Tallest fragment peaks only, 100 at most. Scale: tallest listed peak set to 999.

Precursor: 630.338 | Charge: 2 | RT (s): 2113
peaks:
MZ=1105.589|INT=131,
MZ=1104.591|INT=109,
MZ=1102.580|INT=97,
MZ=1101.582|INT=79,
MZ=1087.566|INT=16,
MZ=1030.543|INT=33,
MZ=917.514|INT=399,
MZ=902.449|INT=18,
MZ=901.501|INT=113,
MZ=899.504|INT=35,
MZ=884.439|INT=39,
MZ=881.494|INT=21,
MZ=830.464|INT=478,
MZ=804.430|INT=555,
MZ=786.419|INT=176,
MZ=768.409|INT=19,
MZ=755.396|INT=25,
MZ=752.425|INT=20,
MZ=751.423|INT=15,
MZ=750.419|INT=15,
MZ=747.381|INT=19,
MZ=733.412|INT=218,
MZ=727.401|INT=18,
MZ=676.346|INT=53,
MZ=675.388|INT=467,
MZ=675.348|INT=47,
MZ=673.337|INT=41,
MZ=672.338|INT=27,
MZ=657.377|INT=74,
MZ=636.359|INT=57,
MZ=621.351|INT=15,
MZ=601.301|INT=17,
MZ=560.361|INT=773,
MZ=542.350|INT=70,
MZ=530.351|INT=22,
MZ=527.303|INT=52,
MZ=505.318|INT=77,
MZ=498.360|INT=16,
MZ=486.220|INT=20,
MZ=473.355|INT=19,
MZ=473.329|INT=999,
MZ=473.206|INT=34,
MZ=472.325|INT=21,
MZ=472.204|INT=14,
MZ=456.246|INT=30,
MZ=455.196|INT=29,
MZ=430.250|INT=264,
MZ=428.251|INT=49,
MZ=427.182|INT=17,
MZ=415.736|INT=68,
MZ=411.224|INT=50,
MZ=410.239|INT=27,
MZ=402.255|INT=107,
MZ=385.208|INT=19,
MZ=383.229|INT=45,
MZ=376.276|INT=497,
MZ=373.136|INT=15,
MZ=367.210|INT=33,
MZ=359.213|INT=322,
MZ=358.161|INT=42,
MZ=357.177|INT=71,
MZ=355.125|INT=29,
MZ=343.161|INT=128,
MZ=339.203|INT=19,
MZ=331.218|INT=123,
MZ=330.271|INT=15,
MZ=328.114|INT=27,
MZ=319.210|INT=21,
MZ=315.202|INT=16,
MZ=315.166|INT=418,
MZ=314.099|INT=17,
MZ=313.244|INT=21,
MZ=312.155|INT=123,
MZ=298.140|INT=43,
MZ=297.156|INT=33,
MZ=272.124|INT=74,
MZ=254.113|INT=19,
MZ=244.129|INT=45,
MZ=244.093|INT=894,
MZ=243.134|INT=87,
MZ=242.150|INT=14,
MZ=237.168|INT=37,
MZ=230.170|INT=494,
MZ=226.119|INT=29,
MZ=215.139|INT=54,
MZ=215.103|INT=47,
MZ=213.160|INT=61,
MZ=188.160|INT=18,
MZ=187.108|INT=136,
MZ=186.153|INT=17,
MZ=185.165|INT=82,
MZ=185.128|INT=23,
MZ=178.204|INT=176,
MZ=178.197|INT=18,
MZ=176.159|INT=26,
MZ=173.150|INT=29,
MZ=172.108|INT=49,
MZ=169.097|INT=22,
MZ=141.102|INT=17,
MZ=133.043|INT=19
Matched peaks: 376.276 is y1 | 473.329 is y2 | 560.361 is y3 | 675.388 is y4 | 804.430 is y5 | 917.514 is y6 | 244.093 is b3 | 343.161 is b4 | 456.246 is b5 | 542.350 is y3-H2O | 657.377 is y4-H2O | 786.419 is y5-H2O | 899.504 is y6-H2O | 315.166 is a4 | 428.251 is a5 | 185.165 is internal-VL-CO | 187.108 is internal-DV-CO | 213.160 is internal-VL | 215.103 is internal-DV | 215.139 is internal-LE-CO | 243.134 is internal-LE | 272.124 is internal-GDV | 358.161 is internal-LED | 385.208 is internal-GDVL | 230.170 is tag ion
Best match: AGDVLEDSPK(+229.16)
Reliability: 0.99
Runners-up: none in contention
Formula: C51[13C]4H91N12[15N]O20
Theoretical neutral mass: 1258.6608 Da
Intensity explained: 62%
Bonds covered: 7 of 9
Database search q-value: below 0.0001
From protein: Hepatoma-derived growth factor (Hdgf, P51859)
Taxon: Mus musculus

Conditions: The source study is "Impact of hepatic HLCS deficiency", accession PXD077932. The analysed material came from Mus musculus. The sample: run type: fraction series; material: liver; genotype: Hlcs floxed; time: 24 h fasted; tmt mix: eGFP-injected control and iCre-injected Hlcs liver knockout; fraction: 16. The digest was prepared with trypsin. The instrument in this experiment was Orbitrap Fusion Lumos; ions were fragmented by HCD.